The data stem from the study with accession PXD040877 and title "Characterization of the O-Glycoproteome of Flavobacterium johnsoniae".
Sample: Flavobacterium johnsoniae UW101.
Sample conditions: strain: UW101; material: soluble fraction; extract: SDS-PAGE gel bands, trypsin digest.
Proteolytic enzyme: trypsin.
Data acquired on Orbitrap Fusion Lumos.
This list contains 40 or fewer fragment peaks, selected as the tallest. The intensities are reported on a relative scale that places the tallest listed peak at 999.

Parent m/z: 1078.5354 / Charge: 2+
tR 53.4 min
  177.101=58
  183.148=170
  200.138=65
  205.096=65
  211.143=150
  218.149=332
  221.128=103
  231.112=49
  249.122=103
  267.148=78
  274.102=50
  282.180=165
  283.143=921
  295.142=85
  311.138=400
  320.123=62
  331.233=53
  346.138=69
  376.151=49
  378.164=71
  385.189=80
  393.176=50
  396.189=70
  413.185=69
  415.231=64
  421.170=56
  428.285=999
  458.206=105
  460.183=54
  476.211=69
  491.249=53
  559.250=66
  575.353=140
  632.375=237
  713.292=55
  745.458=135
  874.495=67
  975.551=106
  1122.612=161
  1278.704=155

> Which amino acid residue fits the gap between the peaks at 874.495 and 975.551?
The spacing of 101.056 matches threonine (T), whose residue mass is 101.048.

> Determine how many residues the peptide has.
19 amino acid residues.

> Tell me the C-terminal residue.
K (lysine).

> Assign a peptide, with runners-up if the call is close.
YFFTDGFGVFTELGFPIAK
Confidence: near certain, 99%

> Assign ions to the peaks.
177.101 = GF-CO internal, 183.148 = PI-CO internal, 200.138 = y(2)-H2O, 205.096 = GF internal, 211.143 = PI internal, 218.149 = y(2), 221.128 = FT-CO internal, 231.112 = FT-H2O internal, 249.122 = FT internal, 267.148 = FF-CO internal, 274.102 = TDG internal, 282.180 = PIA internal, 283.143 = a(2), 295.142 = FF internal, 311.138 = b(2), 320.123 = DGF internal, 331.233 = y(3), 378.164 = FTE internal, 396.189 = FFT internal, 415.231 = LGFP internal, 421.170 = FTDG internal, 428.285 = y(4), 458.206 = b(3), 491.249 = FTEL internal, 559.250 = b(4), 575.353 = y(5), 632.375 = y(6), 713.292 = b(6)-H2O, 745.458 = y(7), 874.495 = y(8), 975.551 = y(9), 1122.612 = y(10), 1278.704 = y(12)

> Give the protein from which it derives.
Outer membrane protein beta-barrel domain-containing protein (Fjoh_0885, A5FLJ4), residues 133 to 151.

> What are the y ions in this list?
y2, y3, y4, y5, y6, y7, y8, y9, y10 and y12.

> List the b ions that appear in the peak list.
b2, b3 and b4.

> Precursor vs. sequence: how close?
The theoretical m/z is 1078.5406, which gives an error of -4.8 ppm.